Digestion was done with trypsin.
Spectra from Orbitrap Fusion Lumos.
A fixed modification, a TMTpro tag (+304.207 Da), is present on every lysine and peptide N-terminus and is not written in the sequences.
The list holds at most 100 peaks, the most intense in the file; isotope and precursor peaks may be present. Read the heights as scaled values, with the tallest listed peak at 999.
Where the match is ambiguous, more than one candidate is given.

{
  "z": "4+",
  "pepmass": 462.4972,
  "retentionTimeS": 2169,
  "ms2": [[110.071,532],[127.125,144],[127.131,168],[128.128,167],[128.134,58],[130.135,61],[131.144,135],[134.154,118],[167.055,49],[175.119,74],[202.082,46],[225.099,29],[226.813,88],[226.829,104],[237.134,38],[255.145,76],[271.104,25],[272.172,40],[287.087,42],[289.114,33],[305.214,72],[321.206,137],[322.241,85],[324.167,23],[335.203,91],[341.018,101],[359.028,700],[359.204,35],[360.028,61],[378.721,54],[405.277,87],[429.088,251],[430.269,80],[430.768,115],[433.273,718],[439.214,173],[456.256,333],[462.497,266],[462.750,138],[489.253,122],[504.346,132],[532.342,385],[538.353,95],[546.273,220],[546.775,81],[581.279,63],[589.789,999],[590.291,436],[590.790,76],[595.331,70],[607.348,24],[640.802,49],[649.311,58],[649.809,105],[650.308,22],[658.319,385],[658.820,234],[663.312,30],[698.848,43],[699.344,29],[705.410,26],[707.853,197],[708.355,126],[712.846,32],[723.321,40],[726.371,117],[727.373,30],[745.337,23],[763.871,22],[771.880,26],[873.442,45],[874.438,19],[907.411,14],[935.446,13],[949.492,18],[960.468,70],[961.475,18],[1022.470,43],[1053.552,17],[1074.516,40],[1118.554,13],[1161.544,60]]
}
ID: QVHSNSFMRPSPR (prob. 0.99)
Modified residues: only the fixed ones; Monoisotopic mass: 1845.9593 Da; Bonds covered: 9 of 12; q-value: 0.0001; Residues whose order the peaks leave open: S6-R9
Explained peaks:
- H immonium, 110.071
- reporter, 127.125
- reporter, 127.131
- reporter, 128.128
- reporter, 128.134
- reporter, 130.135
- reporter, 131.144
- reporter, 134.154
- y1, 175.119
- int(SN), 202.082
- int(HS), 225.099
- int(VH), 237.134
- y2-NH3, 255.145
- int(SNS-H2O), 271.104
- y2, 272.172
- int(SNS), 289.114
- intact tag, 305.214
- int(VHS), 324.167
- b3²⁺, 335.203
- y3, 359.204
- b4²⁺, 378.721
- a1, 405.277
- b1, 433.273
- y11³⁺, 439.214
- y4, 456.256
- p⁴⁺, 462.497
- p⁴⁺ iso1, 462.750
- y8²⁺, 489.253
- a2, 504.346
- b2, 532.342
- y9²⁺, 546.273
- y9²⁺ iso1, 546.775
- y10-NH3²⁺, 581.279
- y10²⁺, 589.789
- y10²⁺ iso1, 590.291
- y10²⁺ iso2, 590.790
- y5-NH3, 595.331
- y11-H2O²⁺, 649.311
- y11-NH3²⁺, 649.809
- y11-NH3²⁺ iso1, 650.308
- y11²⁺, 658.319
- y11²⁺ iso1, 658.820
- y12-H2O²⁺, 698.848
- y12-H2O²⁺ iso1, 699.344
- y12²⁺, 707.853
- y12²⁺ iso1, 708.355
- y6-NH3, 726.371
- y6-NH3 iso1, 727.373
- y7-NH3, 873.442
- y7-NH3 iso1, 874.438
- y8-NH3, 960.468
- y8-NH3 iso1, 961.475
- y9-NH3, 1074.516
- y10-NH3, 1161.544